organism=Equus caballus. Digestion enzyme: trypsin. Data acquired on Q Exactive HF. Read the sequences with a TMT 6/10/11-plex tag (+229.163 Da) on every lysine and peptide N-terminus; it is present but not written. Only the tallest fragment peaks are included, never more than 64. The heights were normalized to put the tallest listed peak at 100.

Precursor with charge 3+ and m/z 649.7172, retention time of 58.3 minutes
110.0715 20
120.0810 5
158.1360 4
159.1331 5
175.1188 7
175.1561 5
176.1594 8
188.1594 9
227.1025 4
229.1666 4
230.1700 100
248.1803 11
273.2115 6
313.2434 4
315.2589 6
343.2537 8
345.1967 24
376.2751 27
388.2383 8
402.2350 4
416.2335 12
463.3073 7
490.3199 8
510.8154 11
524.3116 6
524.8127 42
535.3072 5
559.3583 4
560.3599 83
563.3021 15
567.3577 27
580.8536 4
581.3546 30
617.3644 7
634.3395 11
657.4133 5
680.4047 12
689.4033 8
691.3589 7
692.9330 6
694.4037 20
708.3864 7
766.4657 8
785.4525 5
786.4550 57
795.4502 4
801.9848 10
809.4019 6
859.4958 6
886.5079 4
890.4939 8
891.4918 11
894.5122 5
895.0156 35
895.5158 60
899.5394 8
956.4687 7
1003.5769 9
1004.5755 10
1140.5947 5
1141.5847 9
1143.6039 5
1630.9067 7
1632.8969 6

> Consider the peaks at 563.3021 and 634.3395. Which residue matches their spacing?
It works out to 71.0374, which fits alanine (A) (residue mass 71.0371).

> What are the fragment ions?
376.2751 (y1 +K), 463.3073 (y2 +S), 560.3599 (y3 +P), 689.4033 (y4 +E), 786.4550 (y5 +P), 899.5394 (y6 +L), 657.4133 (y8++ +GK), 692.9330 (y9++ +A), 766.4657 (y10++ +F), 801.9848 (y11++ +A), 345.1967 (b1 +D), 416.2335 (b2 +A), 563.3021 (b3 +F), 634.3395 (b4 +A), 691.3589 (b5 +G), 524.8127 (b6++ +K), 581.3546 (b7++ +L), 694.4037 (b9++ +PE), 388.2383 (a2), 535.3072 (a3), 227.1025 (internal-PE), 120.0810 (imm F), 230.1700 (intact tag)

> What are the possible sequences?
- DAFAGKLPEPSK: 99%

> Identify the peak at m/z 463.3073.
The peak at m/z 463.3073 is assigned to y2, which represents the last 2 residues (SK), charge 1+.

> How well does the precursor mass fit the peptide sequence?
The calculated value is m/z 649.7221, and the resulting error is -7.6 ppm.

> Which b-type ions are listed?
b1, b2, b3, b4, b5, b6, b7 and b9.